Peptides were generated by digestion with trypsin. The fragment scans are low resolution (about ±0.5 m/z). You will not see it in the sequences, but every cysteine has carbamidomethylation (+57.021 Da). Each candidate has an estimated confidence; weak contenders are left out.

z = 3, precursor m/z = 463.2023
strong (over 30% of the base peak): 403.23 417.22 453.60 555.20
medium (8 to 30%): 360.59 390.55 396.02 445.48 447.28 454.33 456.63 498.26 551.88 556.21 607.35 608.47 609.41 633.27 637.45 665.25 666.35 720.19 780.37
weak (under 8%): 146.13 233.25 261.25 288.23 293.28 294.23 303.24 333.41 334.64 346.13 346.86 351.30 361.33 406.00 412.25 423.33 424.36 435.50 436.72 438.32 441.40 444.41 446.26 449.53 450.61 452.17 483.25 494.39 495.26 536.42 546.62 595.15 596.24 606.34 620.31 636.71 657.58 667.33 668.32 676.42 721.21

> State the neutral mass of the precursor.
1386.585 Da, from (m/z − 1.00728) × 3.

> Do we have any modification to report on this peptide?
Modifications to report: none.

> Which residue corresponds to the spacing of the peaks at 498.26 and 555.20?
The gap equals 56.94 and corresponds to glycine (G), which has a residue mass of 57.02.

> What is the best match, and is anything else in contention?
HCFCDIGFFGK
Estimated confidence: firm, 98%

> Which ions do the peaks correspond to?
mz,ion
351.30,y3
498.26,y4
555.20,y5
334.64,y6 2+
720.19,b5
360.59,b5 2+
417.22,b6 2+ or a3
556.21,y5 isotope
721.21,b5 isotope